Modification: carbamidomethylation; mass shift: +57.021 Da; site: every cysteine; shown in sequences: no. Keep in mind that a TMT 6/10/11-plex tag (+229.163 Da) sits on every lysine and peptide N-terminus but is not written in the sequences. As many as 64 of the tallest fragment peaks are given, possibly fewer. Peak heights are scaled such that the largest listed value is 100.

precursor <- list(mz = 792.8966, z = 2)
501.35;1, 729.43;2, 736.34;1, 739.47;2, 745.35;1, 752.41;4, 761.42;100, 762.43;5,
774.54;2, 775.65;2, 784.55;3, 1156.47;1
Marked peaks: 501.35 b3
Potential peptides:
1. TVASTAM[+15.9949]NSQSSR - low, 60%
Precursor neutral mass: 1583.779 Da

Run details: The biological source of the sample is Homo sapiens. Experimental condition: fraction: 18. Digestion protease: trypsin. The measurements used Orbitrap Fusion Lumos as the mass spectrometer and CID for fragmentation. Fragment m/z values are accurate only to about 0.5.